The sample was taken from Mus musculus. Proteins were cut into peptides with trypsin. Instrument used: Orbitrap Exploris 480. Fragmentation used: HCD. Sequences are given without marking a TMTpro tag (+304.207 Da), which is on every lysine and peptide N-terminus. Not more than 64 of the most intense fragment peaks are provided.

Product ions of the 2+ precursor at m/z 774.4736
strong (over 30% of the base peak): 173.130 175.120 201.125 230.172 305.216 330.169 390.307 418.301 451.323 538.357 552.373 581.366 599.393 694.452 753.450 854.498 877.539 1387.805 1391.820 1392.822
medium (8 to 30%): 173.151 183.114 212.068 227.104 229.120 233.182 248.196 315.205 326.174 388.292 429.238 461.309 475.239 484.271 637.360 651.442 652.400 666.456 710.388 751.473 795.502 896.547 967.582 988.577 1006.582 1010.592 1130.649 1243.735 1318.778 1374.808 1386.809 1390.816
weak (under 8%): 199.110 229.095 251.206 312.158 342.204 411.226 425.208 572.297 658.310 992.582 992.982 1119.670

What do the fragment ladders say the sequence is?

Converting the precursor at m/z 774.4736 (2+) to neutral mass gives 1546.933 Da.

y series | from C-terminus | start H2O + H+ (19.018):
y1 451.323: +432.305 = K(+304.21)
y2 538.357: +87.034 = S
y3 652.400: +114.043 = N
y4 753.450: +101.050 = T
y5 854.498: +101.048 = T
y6 967.582: +113.084 = L/I
y7 1130.649: +163.067 = Y
MH+ minus the last y ion: 417.29 = L/I with the terminal +304.21

Take a proton (1.007) as the start and read the b series from the N-terminus:
b1 418.301: +417.294 = L/I with the terminal +304.21
b2 581.366: +163.065 = Y
b3 694.452: +113.086 = L/I
b4 795.502: +101.050 = T
b5 896.547: +101.045 = T
b6 1010.592: +114.045 = N
From the last b ion to the whole peptide (MH+, less water): 519.34 = a gap that fits K(+304.21) + S (order open)

Matched to LYLTTNSK, 1546.922 Da calc. Note that the steps do not separate L from I.

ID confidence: secure
Annotated peaks: intact tag at 305.216 | a1+ at 390.307 | b1+ at 418.301 | y1+ at 451.323 | y2+ at 538.357 | b2+ at 581.366 | y3+ at 652.400 | a3+ at 666.456 | b3+ at 694.452 | y4+ at 753.450 | b4+ at 795.502 | y5+ at 854.498 | b5+ at 896.547 | y6+ at 967.582 | b6-H2O+ at 992.582 | b6+ at 1010.592 | y7+ at 1130.649